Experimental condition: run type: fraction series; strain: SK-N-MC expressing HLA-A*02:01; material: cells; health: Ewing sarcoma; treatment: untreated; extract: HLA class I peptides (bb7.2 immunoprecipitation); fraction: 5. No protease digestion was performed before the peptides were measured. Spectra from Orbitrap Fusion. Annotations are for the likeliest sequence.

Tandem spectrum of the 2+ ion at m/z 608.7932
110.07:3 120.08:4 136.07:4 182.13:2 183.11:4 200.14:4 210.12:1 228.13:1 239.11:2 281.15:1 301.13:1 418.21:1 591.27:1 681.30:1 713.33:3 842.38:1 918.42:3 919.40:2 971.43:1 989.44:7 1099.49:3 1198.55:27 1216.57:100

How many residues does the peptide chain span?
Peptide length = 10 residues.

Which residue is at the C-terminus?
V, that is, valine.

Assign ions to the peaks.
281.15  y2
418.21  y3
713.33  y6
842.38  y7
989.44  y8
228.13  b2
1099.49  b9
971.43  y8-H2O
210.12  b2-H2O
918.42  b8-H2O
919.40  b8-NH3
200.14  a2
1216.57  parent
110.07  H immonium
120.08  F immonium
136.07  Y immonium

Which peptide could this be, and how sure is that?
QVFEGHTHYV (99%)